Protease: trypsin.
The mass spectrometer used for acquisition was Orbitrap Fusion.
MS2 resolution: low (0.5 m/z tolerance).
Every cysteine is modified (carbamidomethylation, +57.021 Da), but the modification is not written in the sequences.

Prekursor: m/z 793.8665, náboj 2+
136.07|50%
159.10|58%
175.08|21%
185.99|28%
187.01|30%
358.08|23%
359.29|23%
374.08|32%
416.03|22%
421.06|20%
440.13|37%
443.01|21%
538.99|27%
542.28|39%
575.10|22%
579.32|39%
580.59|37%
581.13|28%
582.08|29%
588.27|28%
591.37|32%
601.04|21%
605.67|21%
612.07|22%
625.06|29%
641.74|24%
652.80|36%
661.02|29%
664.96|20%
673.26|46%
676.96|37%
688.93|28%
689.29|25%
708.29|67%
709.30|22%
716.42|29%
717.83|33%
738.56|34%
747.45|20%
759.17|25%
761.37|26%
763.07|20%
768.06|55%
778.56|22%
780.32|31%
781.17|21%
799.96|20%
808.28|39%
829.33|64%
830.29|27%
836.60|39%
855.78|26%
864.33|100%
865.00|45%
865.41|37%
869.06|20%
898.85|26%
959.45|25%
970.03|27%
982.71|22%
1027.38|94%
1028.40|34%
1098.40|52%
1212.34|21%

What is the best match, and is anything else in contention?
SVSTNAYGVEMSWR
Confidence in the match: 99%

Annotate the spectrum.
imm Y (136.07) | y1 (175.08) | b2 (187.01) | b6-H2O (542.28) | y4 (579.32) | y5 (708.29) | y5 isotope (709.30) | b8 (780.32) | y7 (864.33) | y8 (1027.38) | y8 isotope (1028.40) | y9 (1098.40)

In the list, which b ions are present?
b2 and b8.

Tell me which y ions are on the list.
y1, y4, y5, y7, y8 and y9.

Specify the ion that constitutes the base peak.
The ion y7 gives the peak at m/z 864.33; it corresponds to the last 7 residues (GVEMSWR), charge 1+.

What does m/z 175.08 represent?
The ion at m/z 175.08 is y1, corresponding to the last residue (R), charge 1+.